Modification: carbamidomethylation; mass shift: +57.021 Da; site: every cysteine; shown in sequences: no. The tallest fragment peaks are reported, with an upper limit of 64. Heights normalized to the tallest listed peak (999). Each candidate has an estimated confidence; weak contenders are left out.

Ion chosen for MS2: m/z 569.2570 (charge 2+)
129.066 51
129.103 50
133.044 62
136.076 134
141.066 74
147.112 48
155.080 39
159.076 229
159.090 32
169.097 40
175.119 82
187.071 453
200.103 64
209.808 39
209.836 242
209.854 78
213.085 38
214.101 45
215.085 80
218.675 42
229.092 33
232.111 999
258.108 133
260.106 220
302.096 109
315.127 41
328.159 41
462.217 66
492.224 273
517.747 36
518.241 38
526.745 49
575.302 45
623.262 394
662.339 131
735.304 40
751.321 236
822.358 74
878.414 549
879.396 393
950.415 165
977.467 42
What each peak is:
147.112: y1 +K
462.217: y4 +GEE
575.302: y5 +L
662.339: y6 +S
878.414: y8 +SE
977.467: y9 +V
260.106: b2 +CV
129.103: y1-H2O
133.044: a1
232.111: a2
Peptide matches:
* CVSESLGEEK (confidence 0.99)
Modified residues: only the fixed ones | Elemental formula: C45H76N12O20S | Calculated mass: 1136.5020 Da | Error: -2.2 ppm | Intensity explained: 37% | Backbone bonds with an ion: 6 of 9 | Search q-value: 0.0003 | Source protein: Adenylosuccinate lyase (BSQ49_03460, A0A3S6QMZ9) | Protein positions: 76-85 | Organism: Liquorilactobacillus hordei | Measured neutral mass: 1136.499 Da | Order taken from the database: S3-E4, G7-E9
Likely interfering peptide: GEAGAQMGMER [z=2] - y1 175.119, b2 187.071, b3 258.108, b4 315.127, y4 492.224, y5 623.262, y6 751.321, y7 822.358, y9 950.415

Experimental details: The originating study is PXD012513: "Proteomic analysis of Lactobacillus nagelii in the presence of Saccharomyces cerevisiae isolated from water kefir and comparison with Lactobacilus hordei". Enzyme: trypsin. Instrument and fragmentation method: Q Exactive HF, HCD.